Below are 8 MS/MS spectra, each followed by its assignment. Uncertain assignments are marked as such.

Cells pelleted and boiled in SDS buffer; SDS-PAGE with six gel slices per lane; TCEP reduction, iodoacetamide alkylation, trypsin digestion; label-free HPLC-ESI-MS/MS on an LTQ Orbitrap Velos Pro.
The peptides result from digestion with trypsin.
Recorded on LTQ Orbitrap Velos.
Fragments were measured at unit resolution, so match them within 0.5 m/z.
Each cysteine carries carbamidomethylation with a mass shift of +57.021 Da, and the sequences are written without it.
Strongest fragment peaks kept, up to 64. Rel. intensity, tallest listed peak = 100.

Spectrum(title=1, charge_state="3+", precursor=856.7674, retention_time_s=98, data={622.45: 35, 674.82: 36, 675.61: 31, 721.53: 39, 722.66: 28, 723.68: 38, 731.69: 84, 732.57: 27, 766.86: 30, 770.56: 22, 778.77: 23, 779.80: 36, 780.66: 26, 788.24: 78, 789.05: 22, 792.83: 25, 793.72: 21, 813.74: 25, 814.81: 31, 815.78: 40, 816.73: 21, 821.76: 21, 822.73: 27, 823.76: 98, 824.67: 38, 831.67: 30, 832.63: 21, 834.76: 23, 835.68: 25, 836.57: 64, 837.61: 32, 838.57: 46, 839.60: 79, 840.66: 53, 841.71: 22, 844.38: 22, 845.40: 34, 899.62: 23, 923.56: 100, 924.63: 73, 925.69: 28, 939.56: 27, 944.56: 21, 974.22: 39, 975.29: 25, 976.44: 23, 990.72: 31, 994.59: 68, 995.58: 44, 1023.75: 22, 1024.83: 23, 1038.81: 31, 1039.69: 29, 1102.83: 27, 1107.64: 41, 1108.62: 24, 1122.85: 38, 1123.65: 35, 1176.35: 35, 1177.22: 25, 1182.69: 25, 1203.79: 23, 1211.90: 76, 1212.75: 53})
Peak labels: 622.45 = y5; 721.53 = y6 +V; 836.57 = y7 +D; 923.56 = y8 +S; 994.59 = y9 +A; 1107.64 = y10 +L; 674.82 = b11^2; 731.69 = b12^2 +L; 788.24 = b13^2 +L; 823.76 = b14^2 +A; 974.22 = b17^2 +SDV; 1038.81 = b18^2 +E; 1102.83 = b19^2 +Q; 1176.35 = b20^2 +F; 1211.90 = b21^2 +A; 995.58 = y9 iso1; 1108.62 = y10 iso1
Suggested sequence: YLNLLDYSH[+15.9949]NVLLASDVEQFAK
Confidence in the match: 70%
Could also be: other (confidence 30%)
Observed mass: 2567.280 Da

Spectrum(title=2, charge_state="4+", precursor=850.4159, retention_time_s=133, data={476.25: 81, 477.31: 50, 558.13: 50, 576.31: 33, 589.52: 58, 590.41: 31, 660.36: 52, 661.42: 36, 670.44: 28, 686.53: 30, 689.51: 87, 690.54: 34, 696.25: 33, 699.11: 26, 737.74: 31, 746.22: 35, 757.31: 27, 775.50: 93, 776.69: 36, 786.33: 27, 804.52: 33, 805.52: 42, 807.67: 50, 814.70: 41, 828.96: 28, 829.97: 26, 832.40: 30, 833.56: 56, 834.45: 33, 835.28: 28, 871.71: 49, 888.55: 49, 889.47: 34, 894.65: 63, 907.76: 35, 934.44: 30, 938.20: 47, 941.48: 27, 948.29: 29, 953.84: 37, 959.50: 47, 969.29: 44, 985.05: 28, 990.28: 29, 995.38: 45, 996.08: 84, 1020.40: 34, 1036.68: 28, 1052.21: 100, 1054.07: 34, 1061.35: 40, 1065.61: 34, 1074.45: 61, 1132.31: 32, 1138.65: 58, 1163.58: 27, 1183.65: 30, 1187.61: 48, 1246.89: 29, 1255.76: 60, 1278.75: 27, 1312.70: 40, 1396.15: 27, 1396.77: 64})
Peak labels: 476.25 = y5; 589.52 = y6 +L; 660.36 = y7 +A; 775.50 = y8 +D; 888.55 = y9 +L; 959.50 = y10 +A; 1074.45 = y11 +D; 1187.61 = y12 +L; 894.65 = y18^2; 938.20 = y19^2 +S; 995.38 = y20^2 +D; 1052.21 = y21^2 +L; 576.31 = b5; 689.51 = b6 +L; 804.52 = b7 +D; 990.28 = b9 +EG; 1255.76 = b24^2; 757.31 = y8-H2O; 941.48 = y10-H2O; 786.33 = b7-H2O; 1246.89 = b24-H2O^2; 1396.15 = b27-H2O^2; 690.54 = b6 iso1; 776.69 = y8 iso1; 889.47 = y9 iso1
Suggested sequence: IDSLFLDEGFGTLDSETLDAALDALDALNASGK selected as M+1
Confidence in the match: 99%
Observed mass: 3397.634 Da (M+1 peak)

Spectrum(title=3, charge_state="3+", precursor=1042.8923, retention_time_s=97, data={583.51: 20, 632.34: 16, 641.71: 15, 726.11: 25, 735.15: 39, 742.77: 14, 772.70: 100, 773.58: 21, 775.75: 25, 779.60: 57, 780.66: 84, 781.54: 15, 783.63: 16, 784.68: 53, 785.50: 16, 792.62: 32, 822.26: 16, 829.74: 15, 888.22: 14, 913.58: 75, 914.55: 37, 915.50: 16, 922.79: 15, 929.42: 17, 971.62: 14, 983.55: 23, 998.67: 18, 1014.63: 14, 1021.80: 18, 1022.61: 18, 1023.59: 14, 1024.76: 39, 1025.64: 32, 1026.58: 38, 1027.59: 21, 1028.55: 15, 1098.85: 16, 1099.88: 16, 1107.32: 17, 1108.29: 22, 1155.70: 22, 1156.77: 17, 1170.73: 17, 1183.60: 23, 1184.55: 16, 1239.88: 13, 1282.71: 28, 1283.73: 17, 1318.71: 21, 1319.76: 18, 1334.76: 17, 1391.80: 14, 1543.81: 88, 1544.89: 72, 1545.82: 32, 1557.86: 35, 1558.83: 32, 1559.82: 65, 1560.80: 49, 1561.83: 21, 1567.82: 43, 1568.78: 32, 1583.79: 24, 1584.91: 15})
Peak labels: 632.34 = y6; 913.58 = y9 +PLA; 1026.58 = y10 +L; 1155.70 = y11 +E; 1318.71 = y12 +Y; 1559.82 = y15 +P[+15.9949]GA; 780.66 = y15^2; 983.55 = b9; 1183.60 = b11 +TV; 1282.71 = b12 +V; 735.15 = b13^2 +W; 1567.82 = b14 +V; 784.68 = b14^2; 914.55 = y9 iso1; 1027.59 = y10 iso1; 1156.77 = y11 iso1; 1184.55 = b11 iso1; 1283.73 = b12 iso1; 1319.76 = y12 iso1; 1560.80 = y15 iso1; 1568.78 = b14 iso1
Suggested sequence: IGQVKDDNITVVWVP[+15.9949]GAYELPLATEALAK
Confidence in the match: 40%
Could also be: other (confidence 60%)
Observed mass: 3125.655 Da

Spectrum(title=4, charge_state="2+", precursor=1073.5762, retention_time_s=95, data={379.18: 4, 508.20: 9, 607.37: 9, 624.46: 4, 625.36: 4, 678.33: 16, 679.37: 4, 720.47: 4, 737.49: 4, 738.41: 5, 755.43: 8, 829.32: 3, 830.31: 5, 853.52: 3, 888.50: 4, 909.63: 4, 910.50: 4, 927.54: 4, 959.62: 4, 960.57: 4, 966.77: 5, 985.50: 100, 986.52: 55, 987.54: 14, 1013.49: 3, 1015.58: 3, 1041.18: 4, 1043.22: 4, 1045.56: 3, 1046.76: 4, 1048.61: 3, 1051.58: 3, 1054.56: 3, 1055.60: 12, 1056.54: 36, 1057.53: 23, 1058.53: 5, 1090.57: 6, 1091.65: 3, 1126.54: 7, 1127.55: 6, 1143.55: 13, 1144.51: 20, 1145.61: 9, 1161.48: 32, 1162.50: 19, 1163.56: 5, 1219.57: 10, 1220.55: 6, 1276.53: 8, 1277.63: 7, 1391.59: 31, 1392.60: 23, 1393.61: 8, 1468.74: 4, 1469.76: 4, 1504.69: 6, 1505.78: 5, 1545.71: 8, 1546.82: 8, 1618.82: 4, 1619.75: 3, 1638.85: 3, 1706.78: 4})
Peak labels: 379.18 = y3 +FGR; 508.20 = y4 +E; 607.37 = y5 +V; 678.33 = y6 +A; 888.50 = y8 +PI; 985.50 = y9 +P; 1056.54 = y10 +A; 1219.57 = y11 +Y; 1276.53 = y12 +G; 1391.59 = y13 +N[+0.9840]; 1504.69 = y14 +L; 1618.82 = y15 +N; 755.43 = b7; 927.54 = b9 +N[+0.9840]G; 1090.57 = b10 +Y; 1161.48 = b11 +A; 1468.74 = b14 +PPI; 1638.85 = b16 +AV; 624.46 = b6-H2O; 625.36 = b6-NH3; 737.49 = b7-H2O; 738.41 = b7-NH3; 1143.55 = b11-H2O; 1144.51 = b11-NH3; 679.37 = y6 iso1; 986.52 = y9 iso1; 1057.53 = y10 iso1; 1091.65 = b10 iso1; 1145.61 = b11-NH3 iso1; 1162.50 = b11 iso1; 1220.55 = y11 iso1; 1277.63 = y12 iso1; 1392.60 = y13 iso1; 1469.76 = b14 iso1; 1505.78 = y14 iso1; 1619.75 = y15 iso1
Suggested sequence: ITLLSNLN[+0.9840]GYAPPIAVEFGR
Confidence in the match: 90%
Observed mass: 2145.138 Da

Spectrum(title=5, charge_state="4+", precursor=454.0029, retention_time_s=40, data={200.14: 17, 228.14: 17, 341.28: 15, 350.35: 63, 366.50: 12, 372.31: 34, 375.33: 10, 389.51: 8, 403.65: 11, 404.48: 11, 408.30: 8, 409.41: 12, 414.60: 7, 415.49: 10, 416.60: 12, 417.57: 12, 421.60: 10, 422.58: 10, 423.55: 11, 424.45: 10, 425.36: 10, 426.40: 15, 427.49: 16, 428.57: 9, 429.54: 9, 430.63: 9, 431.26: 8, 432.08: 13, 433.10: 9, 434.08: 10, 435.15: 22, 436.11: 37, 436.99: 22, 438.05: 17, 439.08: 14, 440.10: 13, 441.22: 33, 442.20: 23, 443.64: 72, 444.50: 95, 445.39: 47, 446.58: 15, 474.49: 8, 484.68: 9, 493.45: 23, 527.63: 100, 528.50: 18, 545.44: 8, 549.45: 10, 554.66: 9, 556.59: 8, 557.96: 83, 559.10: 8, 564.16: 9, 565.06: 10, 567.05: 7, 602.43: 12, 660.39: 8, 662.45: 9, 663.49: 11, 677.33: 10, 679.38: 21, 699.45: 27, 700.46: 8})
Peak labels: 375.33 = y3 +VEK; 545.44 = y5 +GI; 602.43 = y6 +G; 699.45 = y7 +P; 350.35 = y7^2; 414.60 = y8^2 +Q[+0.9840]; 564.16 = y11^2 +ALN; 436.11 = b8^2; 493.45 = b9^2 +N; 557.96 = b10^2 +Q[+0.9840]; 372.31 = b10^3; 663.49 = b13^2 +PGG; 700.46 = y7 iso1
Suggested sequence: HQKPVPALNQ[+0.9840]PGGIVEK
Confidence in the match: 50%
Could also be: HQKPVPALN[+0.9840]QPGGIVEK (confidence 25%); HQ[+0.9840]KPVPALNQPGGIVEK (confidence 15%)
Observed mass: 1811.982 Da

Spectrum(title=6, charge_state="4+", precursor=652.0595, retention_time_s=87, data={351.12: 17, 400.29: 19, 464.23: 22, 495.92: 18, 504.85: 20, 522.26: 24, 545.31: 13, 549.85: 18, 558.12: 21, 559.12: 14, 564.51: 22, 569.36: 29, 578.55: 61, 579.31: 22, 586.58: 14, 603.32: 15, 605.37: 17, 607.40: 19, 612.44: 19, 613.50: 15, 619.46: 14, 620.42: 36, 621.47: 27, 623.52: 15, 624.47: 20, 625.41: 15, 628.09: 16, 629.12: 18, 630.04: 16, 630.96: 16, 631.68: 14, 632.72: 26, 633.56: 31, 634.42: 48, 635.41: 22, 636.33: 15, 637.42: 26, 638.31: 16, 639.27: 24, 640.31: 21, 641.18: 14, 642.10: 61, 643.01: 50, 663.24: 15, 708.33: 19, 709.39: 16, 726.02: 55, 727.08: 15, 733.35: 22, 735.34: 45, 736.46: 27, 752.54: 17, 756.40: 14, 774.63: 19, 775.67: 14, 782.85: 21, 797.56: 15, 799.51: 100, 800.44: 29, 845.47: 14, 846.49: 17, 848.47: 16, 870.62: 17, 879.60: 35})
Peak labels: 351.12 = y3 +GM[+15.9949]K; 464.23 = y4 +L; 620.42 = y6 +GV; 735.34 = y7 +D; 848.47 = y8 +I; 726.02 = y14^2; 799.51 = y15^2 +F; 708.33 = b6; 504.85 = b9^2 +N[+0.9840]GQ; 578.55 = b10^2 +F; 879.60 = b16^2; 545.31 = b5 or y5-H2O; 736.46 = y7 iso1
Suggested sequence: DRGDTYN[+0.9840]GQFFTSGPLIDGVLGM[+15.9949]K
Confidence in the match: 75%
Could also be: DRGDTYNGQ[+0.9840]FFTSGPLIDGVLGM[+15.9949]K (confidence 5%); other (confidence 20%)
Observed mass: 2604.209 Da

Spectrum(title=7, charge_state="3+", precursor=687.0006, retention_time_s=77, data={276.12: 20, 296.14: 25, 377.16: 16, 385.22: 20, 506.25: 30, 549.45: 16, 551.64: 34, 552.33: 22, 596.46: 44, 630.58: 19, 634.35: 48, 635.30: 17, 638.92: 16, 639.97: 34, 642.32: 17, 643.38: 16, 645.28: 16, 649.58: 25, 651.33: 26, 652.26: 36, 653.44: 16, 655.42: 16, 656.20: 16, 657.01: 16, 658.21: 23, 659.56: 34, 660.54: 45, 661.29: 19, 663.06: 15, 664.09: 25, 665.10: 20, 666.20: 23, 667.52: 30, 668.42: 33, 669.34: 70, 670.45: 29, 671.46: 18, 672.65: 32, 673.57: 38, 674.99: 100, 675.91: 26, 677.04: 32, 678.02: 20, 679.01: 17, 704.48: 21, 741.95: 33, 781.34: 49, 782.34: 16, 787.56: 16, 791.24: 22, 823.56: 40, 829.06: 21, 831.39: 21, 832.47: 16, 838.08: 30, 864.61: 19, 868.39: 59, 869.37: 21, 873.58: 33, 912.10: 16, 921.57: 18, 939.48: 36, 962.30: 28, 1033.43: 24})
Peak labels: 276.12 = y2 +TR; 377.16 = y3 +T; 506.25 = y4 +E; 634.35 = y5 +Q; 781.34 = y6 +F; 868.39 = y7 +S; 939.48 = y8 +A; 549.45 = y10^2 +SA; 787.56 = y14^2; 838.08 = y15^2 +T; 873.58 = y16^2 +A; 385.22 = b4; 596.46 = b12^2; 639.97 = b13^2 +S; 296.14 = b3-H2O; 831.39 = b8-H2O; 704.48 = b14-H2O^2; 635.30 = y5 iso1; 782.34 = y6 iso1; 869.37 = y7 iso1
Suggested sequence: [+42.0106]-ASLATESFISAASFQETTR
Confidence in the match: 70%
Could also be: other (confidence 30%)
Observed mass: 2057.980 Da

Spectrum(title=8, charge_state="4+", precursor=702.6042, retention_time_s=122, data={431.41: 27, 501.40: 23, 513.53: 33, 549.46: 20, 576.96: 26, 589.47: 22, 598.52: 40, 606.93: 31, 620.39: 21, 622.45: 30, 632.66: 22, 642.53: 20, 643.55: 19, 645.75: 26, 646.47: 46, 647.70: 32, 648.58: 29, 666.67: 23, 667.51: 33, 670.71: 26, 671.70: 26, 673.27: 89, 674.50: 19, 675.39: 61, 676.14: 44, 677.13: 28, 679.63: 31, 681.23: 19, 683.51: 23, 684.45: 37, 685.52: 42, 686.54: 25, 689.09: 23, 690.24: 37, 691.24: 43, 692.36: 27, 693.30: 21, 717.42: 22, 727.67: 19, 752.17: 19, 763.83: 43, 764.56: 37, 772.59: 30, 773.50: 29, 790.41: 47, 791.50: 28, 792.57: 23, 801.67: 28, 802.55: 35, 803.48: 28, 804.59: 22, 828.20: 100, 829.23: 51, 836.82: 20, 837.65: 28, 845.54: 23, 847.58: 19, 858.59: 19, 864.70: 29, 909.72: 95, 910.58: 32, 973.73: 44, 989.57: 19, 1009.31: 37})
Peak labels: 690.24 = y12^2; 763.83 = y13^2 +F; 828.20 = y14^2 +Q; 909.72 = y15^2 +Y; 973.73 = y16^2 +Q; 1009.31 = y17^2 +A; 620.39 = b5; 691.24 = b6 +A; 790.41 = b7 +V; 989.57 = b9 +AQ; 845.54 = b14^2; 673.27 = y17^3 or b6-H2O
Suggested sequence: TQNFEAVAQYQFDFGLRPSIAYLK selected as M+1
Confidence in the match: 45%
Could also be: TQNFEAVAQYQ[+0.9840]FDFGLRPSIAYLK (confidence 35%); TQNFEAVAQ[+0.9840]YQFDFGLRPSIAYLK (confidence 5%)
Observed mass: 2806.388 Da (M+1 peak)